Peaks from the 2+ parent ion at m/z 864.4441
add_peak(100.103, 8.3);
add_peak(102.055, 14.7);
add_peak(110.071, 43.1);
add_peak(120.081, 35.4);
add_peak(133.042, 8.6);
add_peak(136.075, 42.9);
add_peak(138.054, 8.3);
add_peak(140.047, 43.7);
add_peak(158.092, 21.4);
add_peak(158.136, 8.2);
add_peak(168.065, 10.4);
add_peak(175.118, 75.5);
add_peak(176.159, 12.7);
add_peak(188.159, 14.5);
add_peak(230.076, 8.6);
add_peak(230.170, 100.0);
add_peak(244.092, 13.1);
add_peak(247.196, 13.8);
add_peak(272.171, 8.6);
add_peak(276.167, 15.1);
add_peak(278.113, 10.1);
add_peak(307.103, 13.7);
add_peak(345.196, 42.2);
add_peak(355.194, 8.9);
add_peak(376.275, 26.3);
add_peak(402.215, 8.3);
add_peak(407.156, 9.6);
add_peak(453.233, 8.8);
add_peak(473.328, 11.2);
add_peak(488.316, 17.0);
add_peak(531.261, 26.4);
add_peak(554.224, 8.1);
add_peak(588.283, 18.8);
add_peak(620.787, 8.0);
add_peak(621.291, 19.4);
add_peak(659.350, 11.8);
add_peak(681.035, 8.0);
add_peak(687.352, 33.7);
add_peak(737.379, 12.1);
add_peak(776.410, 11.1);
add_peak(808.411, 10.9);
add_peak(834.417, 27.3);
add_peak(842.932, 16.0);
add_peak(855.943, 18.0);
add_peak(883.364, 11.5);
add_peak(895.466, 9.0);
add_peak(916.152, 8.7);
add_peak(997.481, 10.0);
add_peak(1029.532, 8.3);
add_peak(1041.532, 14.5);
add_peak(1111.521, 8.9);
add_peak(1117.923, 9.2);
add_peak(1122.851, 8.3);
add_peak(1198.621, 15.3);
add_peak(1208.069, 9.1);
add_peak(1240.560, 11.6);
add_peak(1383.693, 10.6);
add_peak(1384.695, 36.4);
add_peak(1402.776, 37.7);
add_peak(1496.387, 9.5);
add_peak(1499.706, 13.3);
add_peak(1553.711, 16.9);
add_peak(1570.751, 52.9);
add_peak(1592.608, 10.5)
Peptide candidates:
#1 [TMT6plex]-DGEGVFYNELVTR - 0.99
Modifications: a TMT 6/10/11-plex tag on the N-terminus
Theoretical neutral mass: 1726.8729 Da
Error: +0.4 ppm
Explained intensity: 49%
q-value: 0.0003
From protein: RNA polymerase II-associated factor 1 homolog (NEMVEDRAFT_v1g99040, A7RZS5)
Order not fixed by the main ion series: L10-V11
Labelled peaks: [(175.118, "y1"), (276.167, "y2"), (488.316, "y4"), (1041.532, "y8"), (1383.693, "y12"), (345.196, "b1"), (402.215, "b2"), (531.261, "b3"), (588.283, "b4"), (687.352, "b5"), (834.417, "b6"), (997.481, "b7"), (1111.521, "b8"), (1240.560, "b9"), (158.092, "y1-NH3"), (659.350, "a5"), (855.943, "precursor-NH3++"), (244.092, "int(GEG)"), (407.156, "int(YNE)"), (554.224, "int(FYNE)"), (102.055, "Imm-E"), (120.081, "Imm-F"), (136.075, "Imm-Y"), (230.170, "tag ion")]

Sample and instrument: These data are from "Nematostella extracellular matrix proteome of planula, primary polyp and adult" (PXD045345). Organism of origin: Nematostella vectensis. Experimental condition: material: decellularized mesoglea (extracellular matrix). Peptides were produced with trypsin as the protease. Instrument = Q Exactive.